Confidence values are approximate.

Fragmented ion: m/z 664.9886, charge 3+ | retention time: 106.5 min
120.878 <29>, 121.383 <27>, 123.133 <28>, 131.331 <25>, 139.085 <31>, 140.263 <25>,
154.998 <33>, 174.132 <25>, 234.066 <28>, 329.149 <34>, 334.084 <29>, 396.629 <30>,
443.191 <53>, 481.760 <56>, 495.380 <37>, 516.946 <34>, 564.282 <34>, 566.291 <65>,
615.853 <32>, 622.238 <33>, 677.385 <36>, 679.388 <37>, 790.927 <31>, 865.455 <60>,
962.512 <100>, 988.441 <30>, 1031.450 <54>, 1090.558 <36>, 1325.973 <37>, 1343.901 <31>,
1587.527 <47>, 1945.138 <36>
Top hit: TTTDHISM(ox)AGPWLK(succ)YR - highly likely
Modifications: oxidation on M8 and succinylation on K14
Elemental formula: C88H133N23O28S
Theoretical neutral mass: 1991.9411 Da
Precursor mass error: +1.4 ppm
Bonds covered: 5 of 15
Protein: Aconitate hydratase, mitochondrial (ACO1, P19414)
Protein positions: 589-604
Species: Saccharomyces cerevisiae
Observed mass: 1991.944 Da
Order taken from the database: T1-M8, A9-G10, K14-R16
Identified fragments: 443.191 (b8-H2O^2) | 481.760 (y6^2) | 566.291 (y3) | 679.388 (y4) | 865.455 (y5) | 962.512 (y6) | 1031.450 (b10) | 1090.558 (y8)

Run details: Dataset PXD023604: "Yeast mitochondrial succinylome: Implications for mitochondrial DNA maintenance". In terms of species, the sample is from Saccharomyces cerevisiae. The sample: material: mitochondria (mitoplasts); genotype: wild type; extract: anti-succinyllysine enrichment. The digest was prepared with trypsin. Precursors were fragmented using HCD; instrument: LTQ Orbitrap Elite.